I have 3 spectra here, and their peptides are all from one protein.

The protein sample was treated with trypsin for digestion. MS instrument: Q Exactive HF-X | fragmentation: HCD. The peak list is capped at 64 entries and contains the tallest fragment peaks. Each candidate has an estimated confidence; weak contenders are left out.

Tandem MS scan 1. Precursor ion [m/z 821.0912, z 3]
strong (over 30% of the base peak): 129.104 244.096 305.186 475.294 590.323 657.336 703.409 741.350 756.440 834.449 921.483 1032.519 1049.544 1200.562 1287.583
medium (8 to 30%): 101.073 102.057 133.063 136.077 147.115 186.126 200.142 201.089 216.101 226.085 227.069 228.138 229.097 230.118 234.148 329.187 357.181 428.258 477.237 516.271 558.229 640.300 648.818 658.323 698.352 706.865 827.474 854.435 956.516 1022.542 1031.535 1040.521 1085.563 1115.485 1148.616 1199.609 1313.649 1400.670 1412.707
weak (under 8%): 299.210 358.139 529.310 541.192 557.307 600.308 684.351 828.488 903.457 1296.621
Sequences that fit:
- AKVETQVAEENNVQSMIDGLASK (99%)
Ions assigned: 921.483 (y9), 1049.544 (y10), 244.096 (int(EN)), 1032.519 (y10-NH3), 590.323 (y6), 703.409 (y7), 475.294 (y5), 129.104 (y1-H2O), 657.336 (b12^2+), 756.440 (b7), 305.186 (y3), 834.449 (y8), 200.142 (b2), 234.148 (y2), 956.516 (b9), 357.181 (int(DGLA)), 827.474 (b8), 516.271 (y10-H2O^2+), 1148.616 (y11), 706.865 (b13^2+), 1313.649 (b12), 1085.563 (b10), 1031.535 (y10-H2O), 648.818 (b12-NH3^2+), 428.258 (b4), 147.115 (y1), 229.097 (int(NN)), 102.057 (imm E), 1199.609 (b11), 228.138 (int(QV)), 101.073 (imm Q), 230.118 (int(TQ)), 216.101 (int(QS)), 226.085 (int(EN-H2O)), 329.187 (b6^2+), 201.089 (int(AE)), 698.352 (b13-NH3^2+), 600.308 (b11^2+), 1296.621 (b12-NH3), 529.310 (b5), 358.139 (int(ENN)), 299.210 (b3)

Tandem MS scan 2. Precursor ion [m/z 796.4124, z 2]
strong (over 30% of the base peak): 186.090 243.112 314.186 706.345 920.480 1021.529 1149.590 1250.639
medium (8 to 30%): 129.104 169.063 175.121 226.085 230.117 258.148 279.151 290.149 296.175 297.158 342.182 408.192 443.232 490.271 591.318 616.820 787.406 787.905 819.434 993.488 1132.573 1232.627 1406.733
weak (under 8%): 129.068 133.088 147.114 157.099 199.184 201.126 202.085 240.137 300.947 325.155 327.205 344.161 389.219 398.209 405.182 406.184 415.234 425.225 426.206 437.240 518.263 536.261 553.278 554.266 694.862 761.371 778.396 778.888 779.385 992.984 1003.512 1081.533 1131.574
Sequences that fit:
- GQGVTQTTLDTTVDR (99%)
Ions assigned: 1250.639 (y11), 1021.529 (y9), 243.112 (b3), 186.090 (b2), 920.480 (y8), 314.186 (a4), 706.345 (y6), 1149.590 (y10), 819.434 (y7), 591.318 (y5), 175.121 (y1), 342.182 (b4), 1406.733 (y13), 129.104 (int(GV-CO)), 230.117 (int(TQ)), 169.063 (b2-NH3), 1132.573 (y10-NH3), 787.905 (precursor-NH3^2+), 490.271 (y4), 290.149 (y2), 1232.627 (y11-H2O), 787.406 (precursor-H2O^2+), 226.085 (b3-NH3), 258.148 (int(GVT)), 443.232 (b5), 616.820 (y11-H2O^2+), 425.225 (b5-H2O), 325.155 (b4-NH3), 201.126 (int(VT)), 240.137 (int(GVT-H2O)), 389.219 (y3), 157.099 (int(GV)), 415.234 (a5), 1131.574 (y10-H2O), 694.862 (y13-H2O^2+), 553.278 (b6-H2O), 554.266 (b6-NH3), 426.206 (b5-NH3), 1003.512 (y9-H2O)

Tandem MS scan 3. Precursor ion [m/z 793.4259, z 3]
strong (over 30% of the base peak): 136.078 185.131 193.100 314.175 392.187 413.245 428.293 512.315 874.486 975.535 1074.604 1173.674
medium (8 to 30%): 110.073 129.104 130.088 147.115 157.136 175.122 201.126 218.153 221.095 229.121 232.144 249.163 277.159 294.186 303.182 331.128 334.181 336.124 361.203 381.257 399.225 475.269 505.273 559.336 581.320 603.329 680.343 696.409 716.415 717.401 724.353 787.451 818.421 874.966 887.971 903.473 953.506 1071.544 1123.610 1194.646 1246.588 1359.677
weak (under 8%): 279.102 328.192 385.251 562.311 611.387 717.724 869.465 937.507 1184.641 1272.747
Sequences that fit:
- IDYIVHQMALAGLEQHMPLAK (99%)
Ions assigned: 136.078 (imm Y), 428.293 (y4), 392.187 (b3), 147.115 (y1), 229.121 (b2), 887.971 (y16^2+), 1071.544 (b9), 129.104 (y1-H2O), 218.153 (y2), 110.073 (imm H), 1123.610 (y10), 953.506 (y8), 201.126 (a2), 559.336 (y5), 1194.646 (y11), 130.088 (y1-NH3), 505.273 (b4), 1184.641 (b10), 562.311 (y10^2+), 937.507 (y17^2+), 869.465 (b7)

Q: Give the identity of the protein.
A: Aldehyde-alcohol dehydrogenase (CKN69_12380, A0A2R8A1J6, Carnobacterium divergens).

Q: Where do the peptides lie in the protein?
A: AKVETQVAEENNVQSMIDGLASK (4-26), IDYIVHQMALAGLEQHMPLAK (42-62), GQGVTQTTLDTTVDR (819-833).

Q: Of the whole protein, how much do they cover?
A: The coverage comes to 59 of 867 residues, or 7%.